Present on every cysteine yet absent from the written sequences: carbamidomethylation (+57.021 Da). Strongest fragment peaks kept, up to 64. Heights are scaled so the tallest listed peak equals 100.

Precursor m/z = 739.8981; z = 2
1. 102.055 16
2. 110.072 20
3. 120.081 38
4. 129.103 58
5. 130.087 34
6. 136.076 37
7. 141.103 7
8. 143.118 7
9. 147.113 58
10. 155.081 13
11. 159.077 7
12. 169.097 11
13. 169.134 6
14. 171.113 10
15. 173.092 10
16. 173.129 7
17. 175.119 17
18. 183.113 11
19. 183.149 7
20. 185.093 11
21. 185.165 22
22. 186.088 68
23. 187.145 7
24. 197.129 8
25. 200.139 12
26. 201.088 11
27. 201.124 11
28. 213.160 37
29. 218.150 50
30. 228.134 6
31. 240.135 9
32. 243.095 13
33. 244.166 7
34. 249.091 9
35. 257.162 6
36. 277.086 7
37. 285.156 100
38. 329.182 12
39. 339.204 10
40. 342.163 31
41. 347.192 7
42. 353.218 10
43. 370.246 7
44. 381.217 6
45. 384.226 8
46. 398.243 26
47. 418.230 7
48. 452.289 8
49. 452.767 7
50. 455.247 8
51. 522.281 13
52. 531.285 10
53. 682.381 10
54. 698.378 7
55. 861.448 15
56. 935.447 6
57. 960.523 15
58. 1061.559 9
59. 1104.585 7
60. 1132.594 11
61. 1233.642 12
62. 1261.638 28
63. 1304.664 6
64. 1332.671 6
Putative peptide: DALRELYVTAEAK
Conf.: 99%
Other possibilities: none
Modified residues: none | Calculated monoisotopic mass: 1477.7777 Da | Error: +2.7 ppm | Order not shown by the fragments: A2-L6
Peaks accounted for: 102.055 E immonium | 129.103 y1-H2O | 130.087 y1-NH3 | 136.076 Y immonium | 147.113 y1 | 159.077 a2 | 200.139 y2-H2O | 201.124 y2-NH3 | 218.150 y2 | 329.182 y3-H2O | 347.192 y3 | 418.230 y4 | 522.281 b9-H2O^2 | 531.285 b9^2 | 682.381 y12^2 | 698.378 b6 | 861.448 b7 | 960.523 b8 | 1061.559 b9 | 1132.594 b10 | 1233.642 a11 | 1261.638 b11 | 1332.671 b12

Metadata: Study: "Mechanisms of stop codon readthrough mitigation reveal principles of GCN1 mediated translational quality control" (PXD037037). The study's record names Caenorhabditis elegans and Homo sapiens. The protease used was trypsin. Which instrument and fragmentation? Q Exactive HF and HCD.